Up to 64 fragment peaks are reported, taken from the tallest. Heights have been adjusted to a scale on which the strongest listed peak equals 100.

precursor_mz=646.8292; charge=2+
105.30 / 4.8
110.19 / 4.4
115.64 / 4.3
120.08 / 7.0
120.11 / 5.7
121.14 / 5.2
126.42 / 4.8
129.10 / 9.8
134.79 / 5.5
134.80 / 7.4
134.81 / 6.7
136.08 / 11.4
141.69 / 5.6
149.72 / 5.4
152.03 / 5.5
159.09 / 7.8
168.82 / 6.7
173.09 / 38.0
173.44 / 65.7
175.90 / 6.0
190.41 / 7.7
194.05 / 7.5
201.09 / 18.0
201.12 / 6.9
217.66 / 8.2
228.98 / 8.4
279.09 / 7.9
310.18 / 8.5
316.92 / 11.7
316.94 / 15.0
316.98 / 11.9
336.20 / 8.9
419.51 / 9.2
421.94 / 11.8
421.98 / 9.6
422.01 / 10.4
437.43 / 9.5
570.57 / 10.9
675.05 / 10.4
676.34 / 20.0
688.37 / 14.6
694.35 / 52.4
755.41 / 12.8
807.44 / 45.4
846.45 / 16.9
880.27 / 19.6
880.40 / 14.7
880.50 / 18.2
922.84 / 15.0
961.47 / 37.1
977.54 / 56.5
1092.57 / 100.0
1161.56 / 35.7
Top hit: AEDGLIRQYDL
P(correct): 0.99
PTMs: none
Molecular formula: C56H89N15O20
Calculated mass: 1291.6408 Da
Mass error: +2.3 ppm
Protein: WD and tetratricopeptide repeats protein 1 (WDTC1, Q8N5D0)
Protein's organism: Homo sapiens
Order not fixed by the main ion series: A1-E2, G4-L5, Q8-D10
Assignments: y9 at 1092.57; y8 at 977.54; y5 at 694.35; y6 at 807.44; a2 at 173.09; b10 at 1161.56; y5-H2O at 676.34; b2 at 201.09; b7 at 755.41; imm. Y at 136.08

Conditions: The sample was prepared from Homo sapiens. Was there a digestion step? No, the peptides were measured without protease treatment. Instrument | Orbitrap Fusion.